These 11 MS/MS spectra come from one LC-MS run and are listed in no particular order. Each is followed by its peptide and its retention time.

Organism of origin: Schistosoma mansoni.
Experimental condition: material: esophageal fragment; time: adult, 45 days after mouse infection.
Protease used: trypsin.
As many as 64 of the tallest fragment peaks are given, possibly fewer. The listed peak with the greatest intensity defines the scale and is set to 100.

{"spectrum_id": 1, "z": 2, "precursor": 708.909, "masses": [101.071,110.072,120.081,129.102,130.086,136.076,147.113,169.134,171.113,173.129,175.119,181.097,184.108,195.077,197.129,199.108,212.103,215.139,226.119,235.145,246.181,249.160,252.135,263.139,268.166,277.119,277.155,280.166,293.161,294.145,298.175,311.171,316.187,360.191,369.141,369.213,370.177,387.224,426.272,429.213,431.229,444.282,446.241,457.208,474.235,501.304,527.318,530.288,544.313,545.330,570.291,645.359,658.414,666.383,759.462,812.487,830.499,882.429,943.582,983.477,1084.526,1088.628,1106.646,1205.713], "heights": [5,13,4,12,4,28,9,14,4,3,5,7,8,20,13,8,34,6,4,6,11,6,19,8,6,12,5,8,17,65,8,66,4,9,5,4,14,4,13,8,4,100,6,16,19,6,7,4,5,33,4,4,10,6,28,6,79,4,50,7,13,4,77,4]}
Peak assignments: 147.11 [y1 +K]; 246.18 [y2 +V]; 444.28 [y4 +PT]; 545.33 [y5 +T]; 658.41 [y6 +I]; 759.46 [y7 +T]; 830.50 [y8 +A]; 943.58 [y9 +I]; 1106.65 [y10 +Y]; 1205.71 [y11 +V]; 212.10 [b2 +NP]; 311.17 [b3 +V]; 474.24 [b4 +Y]; 129.10 [y1-H2O]; 130.09 [y1-NH3]; 426.27 [y4-H2O]; 527.32 [y5-H2O]; 812.49 [y8-H2O]; 1088.63 [y10-H2O]; 195.08 [b2-NH3]; 293.16 [b3-H2O]; 294.15 [b3-NH3]; 457.21 [b4-NH3]; 570.29 [b5-NH3]; 184.11 [a2]; 446.24 [a4]; 169.13 [int. PV-CO]; 171.11 [int. TP-CO]; 181.10 [int. TP-H2O]; 197.13 [int. PV]; 199.11 [int. TP]; 215.14 [int. TI]; 235.15 [int. VY-CO]; 249.16 [int. YI-CO]; 263.14 [int. VY]; 277.16 [int. YI]; 280.17 [int. PTV-H2O]; 298.18 [int. PTV]; 316.19 [int. TIT]; 360.19 [int. PVY]; 387.22 [int. ATIT]; 544.31 [int. PVYIA]; 645.36 [int. PVYIAT]; 136.08 [immonium Y]
Proposed sequence: NPVYIATITPTVK (99%)
RT: 50.2 min

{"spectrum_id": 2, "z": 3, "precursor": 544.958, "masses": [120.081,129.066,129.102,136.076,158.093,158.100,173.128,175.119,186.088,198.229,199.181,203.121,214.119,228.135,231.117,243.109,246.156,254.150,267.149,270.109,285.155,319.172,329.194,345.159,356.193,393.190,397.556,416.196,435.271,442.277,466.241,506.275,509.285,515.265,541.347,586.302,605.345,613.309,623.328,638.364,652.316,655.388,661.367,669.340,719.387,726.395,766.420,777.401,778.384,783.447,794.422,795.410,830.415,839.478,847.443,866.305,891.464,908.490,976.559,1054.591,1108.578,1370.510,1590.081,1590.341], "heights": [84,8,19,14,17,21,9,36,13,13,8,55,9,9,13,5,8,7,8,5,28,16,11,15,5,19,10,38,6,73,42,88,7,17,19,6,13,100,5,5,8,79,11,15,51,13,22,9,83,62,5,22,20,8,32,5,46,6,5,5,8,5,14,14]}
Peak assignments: 175.12 [y1 +R]; 246.16 [y2 +A]; 393.19 [y3 +M[Oxidation]]; 506.28 [y4 +I]; 605.35 [y5 +V]; 719.39 [y6 +N]; 847.44 [y7 +Q]; 231.12 [b2 +MV]; 345.16 [b3 +N]; 416.20 [b4 +A]; 515.27 [b5 +V]; 586.30 [b6 +A]; 158.09 [y1-NH3]; 329.19 [y3-CH4SO]; 442.28 [y4-CH4SO]; 541.35 [y5-CH4SO]; 655.39 [y6-CH4SO]; 783.45 [y7-CH4SO]; 830.42 [y7-NH3]; 669.34 [b7-H2O]; 203.12 [a2]; 285.16 [int. VNA]; 356.19 [int. NAVA]
Proposed sequence: MVNAVATVQNVIM[Oxidation]AR (99%)
RT: 59.3 min

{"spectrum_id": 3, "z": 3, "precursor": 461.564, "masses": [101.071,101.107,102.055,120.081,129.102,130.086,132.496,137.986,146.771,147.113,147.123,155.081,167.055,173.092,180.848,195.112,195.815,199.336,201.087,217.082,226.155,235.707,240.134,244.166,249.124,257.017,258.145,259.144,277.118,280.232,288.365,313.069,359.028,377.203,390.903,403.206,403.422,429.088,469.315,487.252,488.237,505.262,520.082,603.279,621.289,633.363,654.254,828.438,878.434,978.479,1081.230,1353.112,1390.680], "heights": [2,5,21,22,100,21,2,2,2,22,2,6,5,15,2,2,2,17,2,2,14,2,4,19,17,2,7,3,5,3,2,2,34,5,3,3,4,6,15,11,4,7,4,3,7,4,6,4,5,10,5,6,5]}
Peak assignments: 147.11 [y1 +K]; 377.20 [y3 +TE]; 505.26 [y4 +Q]; 633.36 [y5 +K]; 978.48 [y8 +TDE]; 621.29 [b5]; 878.43 [b7 +EK]; 129.10 [y1-H2O]; 130.09 [y1-NH3]; 258.15 [y2-H2O]; 487.25 [y4-H2O]; 488.24 [y4-NH3]; 259.14 [b2-NH3]; 603.28 [b5-H2O]; 101.11 [a1]; 101.07 [immonium Q]; 102.06 [immonium E]; 120.08 [immonium F]
Proposed sequence: KFETDEKQTEK (99%)
RT: 15.1 min

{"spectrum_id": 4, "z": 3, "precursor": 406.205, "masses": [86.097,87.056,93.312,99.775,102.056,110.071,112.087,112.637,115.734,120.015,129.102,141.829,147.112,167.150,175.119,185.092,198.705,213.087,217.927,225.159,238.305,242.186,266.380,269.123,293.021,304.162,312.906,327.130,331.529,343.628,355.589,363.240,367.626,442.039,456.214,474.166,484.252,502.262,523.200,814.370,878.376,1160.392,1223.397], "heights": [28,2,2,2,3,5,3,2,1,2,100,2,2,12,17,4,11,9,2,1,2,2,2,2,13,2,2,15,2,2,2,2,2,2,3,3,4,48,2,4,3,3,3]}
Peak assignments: 175.12 [y1 +R]; 304.16 [y2 +E]; 502.26 [y4 +PT]; 242.19 [b2 +LK]; 484.25 [y4-H2O]; 814.37 [y7-CH4SO]; 225.16 [b2-NH3]; 327.13 [int. PDN]; 474.17 [int. PDNM[Oxidation]]; 86.10 [immonium L/I]; 87.06 [immonium N]; 102.06 [immonium E]; 112.09 [immonium R-NH3]
Proposed sequence: LKPDNM[Oxidation]PTER (98%)
RT: 16.6 min

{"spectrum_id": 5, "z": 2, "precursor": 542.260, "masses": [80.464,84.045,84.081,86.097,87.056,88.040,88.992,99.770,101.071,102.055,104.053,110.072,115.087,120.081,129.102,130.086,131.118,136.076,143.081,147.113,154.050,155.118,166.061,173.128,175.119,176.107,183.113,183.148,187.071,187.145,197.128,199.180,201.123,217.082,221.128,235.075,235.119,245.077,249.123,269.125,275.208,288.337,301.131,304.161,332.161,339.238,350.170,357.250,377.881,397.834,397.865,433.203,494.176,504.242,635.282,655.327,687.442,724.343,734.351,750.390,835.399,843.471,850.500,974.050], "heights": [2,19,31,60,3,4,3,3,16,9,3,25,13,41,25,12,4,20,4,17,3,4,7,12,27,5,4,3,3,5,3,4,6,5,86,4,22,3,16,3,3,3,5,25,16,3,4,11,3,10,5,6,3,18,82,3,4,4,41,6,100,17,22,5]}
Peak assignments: 175.12 [y1 +R]; 304.16 [y2 +E]; 433.20 [y3 +E]; 504.24 [y4 +A]; 635.28 [y5 +M]; 734.35 [y6 +V]; 835.40 [y7 +T]; 249.12 [b2 +TF]; 350.17 [b3 +T]; 332.16 [b3-H2O]; 221.13 [a2]; 173.13 [int. TV-CO]; 183.11 [int. TV-H2O]; 201.12 [int. TV]; 84.05 [immonium E-H2O]; 102.06 [immonium E]; 104.05 [immonium M]; 120.08 [immonium F]
Proposed sequence: TFTVMAEER (99%)
RT: 38.4 min

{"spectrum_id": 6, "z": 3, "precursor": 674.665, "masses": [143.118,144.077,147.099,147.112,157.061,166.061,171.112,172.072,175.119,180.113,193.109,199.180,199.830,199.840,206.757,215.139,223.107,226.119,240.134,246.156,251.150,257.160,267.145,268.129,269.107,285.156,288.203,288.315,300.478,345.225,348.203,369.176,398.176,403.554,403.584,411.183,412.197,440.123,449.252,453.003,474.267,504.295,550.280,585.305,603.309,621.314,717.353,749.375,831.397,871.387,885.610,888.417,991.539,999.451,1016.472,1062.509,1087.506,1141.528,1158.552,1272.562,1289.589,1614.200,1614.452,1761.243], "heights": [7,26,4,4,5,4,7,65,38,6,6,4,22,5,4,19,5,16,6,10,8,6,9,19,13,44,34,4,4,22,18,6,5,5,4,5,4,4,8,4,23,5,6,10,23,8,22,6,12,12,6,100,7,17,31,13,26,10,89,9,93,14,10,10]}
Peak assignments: 175.12 [y1 +R]; 246.16 [y2 +A]; 345.23 [y3 +V]; 474.27 [y4 +E]; 603.31 [y5 +E]; 717.35 [y6 +N]; 831.40 [y7 +N]; 888.42 [y8 +G]; 1016.47 [y9 +Q]; 1087.51 [y10 +A]; 1158.55 [y11 +A]; 1289.59 [y12 +M]; 172.07 [b2 +NG]; 285.16 [b3 +L]; 585.31 [y5-H2O]; 871.39 [y8-NH3]; 999.45 [y9-NH3]; 1141.53 [y11-NH3]; 1272.56 [y12-NH3]; 267.15 [b3-H2O]; 268.13 [b3-NH3]; 369.18 [b4-NH3]; 144.08 [a2]; 257.16 [a3]; 143.12 [int. GL-CO]; 171.11 [int. GL]; 215.14 [int. LT]; 251.15 [int. LH]; 269.11 [int. HM]; 348.20 [int. PLH]; 411.18 [int. HMAA]; 449.25 [int. TPLH]; 550.28 [int. PLHMA]; 621.31 [int. PLHMAA]
Proposed sequence: NGLTPLHMAAQGNNEEVAR (99%)
RT: 39.0 min

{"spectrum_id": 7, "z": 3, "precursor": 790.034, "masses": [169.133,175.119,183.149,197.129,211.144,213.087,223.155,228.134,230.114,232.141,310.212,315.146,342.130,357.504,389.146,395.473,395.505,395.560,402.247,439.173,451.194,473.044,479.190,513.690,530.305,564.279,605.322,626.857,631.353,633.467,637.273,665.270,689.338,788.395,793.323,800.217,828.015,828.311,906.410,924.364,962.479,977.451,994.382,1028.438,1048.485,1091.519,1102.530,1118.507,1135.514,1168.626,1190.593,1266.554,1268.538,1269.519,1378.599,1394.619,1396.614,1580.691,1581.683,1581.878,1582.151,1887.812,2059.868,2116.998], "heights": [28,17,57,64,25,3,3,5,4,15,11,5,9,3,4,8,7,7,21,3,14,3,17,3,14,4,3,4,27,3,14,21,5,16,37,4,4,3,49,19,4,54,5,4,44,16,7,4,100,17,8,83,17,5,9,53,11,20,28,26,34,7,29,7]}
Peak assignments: 175.12 [y1 +R]; 232.14 [y2 +G]; 402.25 [y4 +GL]; 530.31 [y5 +Q]; 631.35 [y6 +T]; 906.41 [y8 +DC[Carbamidomethyl]]; 977.45 [y9 +A]; 1048.49 [y10 +A]; 1135.51 [y11 +S]; 1266.55 [y12 +M]; 1394.62 [y13 +Q]; 1580.69 [y14 +W]; 197.13 [b2 +VP]; 310.21 [b3 +L]; 788.40 [b7]; 1102.53 [b9 +WQ]; 169.13 [a2]; 183.15 [int. PL-CO]; 211.14 [int. PL]; 228.13 [int. GLG]; 230.11 [int. TQ]; 315.15 [int. WQ]; 342.13 [int. PED]; 439.17 [int. DHW]; 479.19 [int. PEDH]; 665.27 [int. PEDHW]; 793.32 [int. PEDHWQ]; 1581.68 [y14+i]
Proposed sequence: VPLPEDHWQMSAADC[Carbamidomethyl]TQGLGR (99%)
RT: 50.5 min

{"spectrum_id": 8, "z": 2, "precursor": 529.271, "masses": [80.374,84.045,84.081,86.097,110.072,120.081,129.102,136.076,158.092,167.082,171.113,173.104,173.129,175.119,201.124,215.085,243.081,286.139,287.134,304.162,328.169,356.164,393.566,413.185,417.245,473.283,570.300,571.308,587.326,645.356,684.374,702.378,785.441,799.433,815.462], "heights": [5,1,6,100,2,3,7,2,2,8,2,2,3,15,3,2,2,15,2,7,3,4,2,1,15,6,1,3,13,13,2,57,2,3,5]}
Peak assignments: 175.12 [y1 +R]; 304.16 [y2 +E]; 417.25 [y3 +I]; 645.36 [y5 +DI]; 702.38 [y6 +G]; 815.46 [y7 +I]; 243.08 [b2 +[Gln->pyro-Glu]-QM]; 356.16 [b3 +I]; 413.19 [b4 +G]; 158.09 [y1-NH3]; 287.13 [y2-NH3]; 684.37 [y6-H2O]; 84.05 [a1]; 215.09 [a2]; 328.17 [a3]; 171.11 [int. IG]; 286.14 [int. IGD]; 86.10 [immonium L/I]
Proposed sequence: [Gln->pyro-Glu]-QMIGDIIER (99%)
RT: 65.1 min

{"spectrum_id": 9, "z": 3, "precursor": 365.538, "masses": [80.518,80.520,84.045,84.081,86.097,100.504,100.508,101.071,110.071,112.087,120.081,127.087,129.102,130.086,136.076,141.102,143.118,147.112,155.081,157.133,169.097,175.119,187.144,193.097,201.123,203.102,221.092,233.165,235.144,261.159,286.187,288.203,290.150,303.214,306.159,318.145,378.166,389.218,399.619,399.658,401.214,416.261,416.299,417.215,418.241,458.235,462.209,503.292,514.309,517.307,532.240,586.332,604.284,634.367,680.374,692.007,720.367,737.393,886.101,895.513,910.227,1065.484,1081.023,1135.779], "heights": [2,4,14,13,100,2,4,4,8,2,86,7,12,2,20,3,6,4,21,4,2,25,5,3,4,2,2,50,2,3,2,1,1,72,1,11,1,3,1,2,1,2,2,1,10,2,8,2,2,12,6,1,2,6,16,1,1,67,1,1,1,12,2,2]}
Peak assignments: 175.12 [y1 +R]; 303.21 [y2 +K]; 418.24 [y3 +D]; 517.31 [y4 +V]; 680.37 [y5 +Y]; 737.39 [y6 +G]; 261.16 [b2 +FI]; 286.19 [y2-NH3]; 401.21 [y3-NH3]; 720.37 [y6-NH3]; 233.17 [a2]; 127.09 [int. PG-CO]; 155.08 [int. PG]; 193.10 [int. GY-CO]; 221.09 [int. GY]; 318.15 [int. PGY]; 378.17 [int. YVD]; 417.22 [int. PGYV]; 532.24 [int. PGYVD]; 84.08 [immonium K-NH3]; 86.10 [immonium L/I]; 112.09 [immonium R-NH3]; 120.08 [immonium F]; 136.08 [immonium Y]
Proposed sequence: FIPGYVDKR (99%)
RT: 31.8 min

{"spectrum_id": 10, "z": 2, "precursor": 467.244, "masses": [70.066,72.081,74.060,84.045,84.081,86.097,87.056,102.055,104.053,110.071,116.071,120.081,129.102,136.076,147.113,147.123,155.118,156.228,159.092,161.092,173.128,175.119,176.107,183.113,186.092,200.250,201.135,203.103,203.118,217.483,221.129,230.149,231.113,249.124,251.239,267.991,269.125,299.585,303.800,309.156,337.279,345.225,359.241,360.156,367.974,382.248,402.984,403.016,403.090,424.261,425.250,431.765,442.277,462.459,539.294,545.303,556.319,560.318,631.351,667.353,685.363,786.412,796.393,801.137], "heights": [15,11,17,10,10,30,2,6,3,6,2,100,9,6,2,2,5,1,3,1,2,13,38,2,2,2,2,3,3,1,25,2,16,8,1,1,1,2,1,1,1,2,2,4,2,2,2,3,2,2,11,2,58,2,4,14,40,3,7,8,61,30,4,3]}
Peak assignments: 175.12 [y1 +R]; 345.23 [y3 +GL]; 442.28 [y4 +P]; 556.32 [y5 +N]; 685.36 [y6 +E]; 786.41 [y7 +T]; 249.12 [b2 +FT]; 425.25 [y4-NH3]; 539.29 [y5-NH3]; 667.35 [y6-H2O]; 231.11 [b2-H2O]; 360.16 [b3-H2O]; 221.13 [a2]; 269.13 [int. NPG]; 70.07 [immonium P]; 74.06 [immonium T]; 84.05 [immonium E-H2O]; 86.10 [immonium L/I]; 87.06 [immonium N]; 102.06 [immonium E]; 120.08 [immonium F]
Proposed sequence: FTENPGLR (99%)
RT: 29.4 min

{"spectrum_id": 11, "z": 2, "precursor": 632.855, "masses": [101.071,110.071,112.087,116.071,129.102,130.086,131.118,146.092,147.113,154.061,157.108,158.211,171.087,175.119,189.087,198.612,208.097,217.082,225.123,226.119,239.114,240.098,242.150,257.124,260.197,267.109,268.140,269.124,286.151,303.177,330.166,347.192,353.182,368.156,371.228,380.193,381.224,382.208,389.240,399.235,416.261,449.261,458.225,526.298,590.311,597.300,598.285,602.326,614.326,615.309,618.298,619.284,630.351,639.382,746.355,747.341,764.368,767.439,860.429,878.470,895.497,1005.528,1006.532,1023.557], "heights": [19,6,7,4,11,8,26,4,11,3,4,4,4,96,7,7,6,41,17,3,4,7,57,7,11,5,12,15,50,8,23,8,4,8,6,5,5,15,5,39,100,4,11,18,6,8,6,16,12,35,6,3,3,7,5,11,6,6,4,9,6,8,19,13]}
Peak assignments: 147.11 [y1 +K]; 260.20 [y2 +L]; 389.24 [y3 +E]; 526.30 [y4 +H]; 639.38 [y5 +L]; 767.44 [y6 +Q]; 895.50 [y7 +Q]; 1023.56 [y8 +Q]; 242.15 [b2 +LQ]; 129.10 [y1-H2O]; 130.09 [y1-NH3]; 371.23 [y3-H2O]; 878.47 [y7-NH3]; 1006.53 [y8-NH3]; 225.12 [b2-NH3]; 353.18 [b3-NH3]; 380.19 [int. LHE]; 101.07 [immonium Q]; 110.07 [immonium H]
Proposed sequence: LQQQQLHELK (99%)
RT: 25.2 min